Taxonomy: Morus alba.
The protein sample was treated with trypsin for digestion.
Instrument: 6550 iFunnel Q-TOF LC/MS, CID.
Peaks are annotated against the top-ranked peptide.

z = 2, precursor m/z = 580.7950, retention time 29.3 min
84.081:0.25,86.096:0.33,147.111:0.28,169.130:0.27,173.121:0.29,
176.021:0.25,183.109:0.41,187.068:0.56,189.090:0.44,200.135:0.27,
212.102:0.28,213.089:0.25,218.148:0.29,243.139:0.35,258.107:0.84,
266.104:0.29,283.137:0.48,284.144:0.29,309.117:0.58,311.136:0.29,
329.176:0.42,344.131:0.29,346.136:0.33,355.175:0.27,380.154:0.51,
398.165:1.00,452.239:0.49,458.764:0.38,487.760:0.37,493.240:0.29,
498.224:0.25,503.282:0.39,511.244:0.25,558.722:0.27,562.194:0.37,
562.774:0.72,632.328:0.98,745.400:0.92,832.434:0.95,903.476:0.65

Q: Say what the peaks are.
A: 147.11 = y1 +K, 218.15 = y2 +A, 503.28 = y5 +GVE, 632.33 = y6 +E, 745.40 = y7 +I, 832.43 = y8 +S, 903.48 = y9 +A, 452.24 = y9++, 487.76 = y10++ +A, 187.07 = b2 +EG, 258.11 = b3 +A, 329.18 = y3-H2O, 311.14 = b4-H2O, 398.17 = b5-H2O, 511.24 = b6-H2O, 84.08 = K-NH3 immonium, 86.10 = L/I immonium

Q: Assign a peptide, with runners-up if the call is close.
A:
#1 EGAASIEGVEAK, probability 99%